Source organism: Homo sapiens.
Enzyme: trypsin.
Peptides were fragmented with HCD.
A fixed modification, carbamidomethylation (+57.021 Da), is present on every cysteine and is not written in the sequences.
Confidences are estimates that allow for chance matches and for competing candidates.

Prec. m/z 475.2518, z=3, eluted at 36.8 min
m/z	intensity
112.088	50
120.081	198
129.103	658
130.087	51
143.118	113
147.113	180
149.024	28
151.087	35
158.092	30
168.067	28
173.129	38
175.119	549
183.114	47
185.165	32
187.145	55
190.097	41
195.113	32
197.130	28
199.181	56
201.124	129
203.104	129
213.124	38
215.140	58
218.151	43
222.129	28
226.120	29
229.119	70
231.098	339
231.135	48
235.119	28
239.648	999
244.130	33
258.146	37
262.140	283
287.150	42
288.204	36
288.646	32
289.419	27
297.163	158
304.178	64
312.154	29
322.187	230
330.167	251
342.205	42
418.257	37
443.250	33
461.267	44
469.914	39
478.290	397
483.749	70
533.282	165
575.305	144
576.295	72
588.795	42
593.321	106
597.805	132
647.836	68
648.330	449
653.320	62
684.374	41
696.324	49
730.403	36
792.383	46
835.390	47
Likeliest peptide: KTEVLMEN(deam)FRR
ID confidence: firm, 99%
Other candidates: n/a
PTMs: deamidation on N8
Elemental formula: C61H102N18O19S
Intensity explained: 65%
Cleavages seen: 7 of 10
Protein's organism: Homo sapiens
Precursor neutral mass: 1422.734 Da
Order not shown by the fragments: L5-E7, F9-R10
Assignments: imm. R-NH3 (112.088) | imm. F (120.081) | y(1)-NH3 (158.092) | y(1) (175.119) | EV-CO internal (201.124) | TE-CO internal (203.104) | b(2)-NH3 (213.124) | EV internal (229.119) | TE internal (231.098) | y(3)-NH3++ (231.135) | y(3)++ (239.648) | y(4)-NH3++ (288.646) | y(4)++ (297.163) | FR internal (304.178) | TEV internal (330.167) | EVL internal (342.205) | TEVL internal (443.250) | y(3)-NH3 (461.267) | y(3) (478.290) | y(7)++ (483.749) | y(8)++ (533.282) | y(4)-H2O (575.305) | y(4)-NH3 (576.295) | y(9)-H2O++ (588.795) | y(4) (593.321) | y(9)++ (597.805) | y(10)++ (648.330) | b(6)-H2O (684.374) | y(6)-H2O (835.390)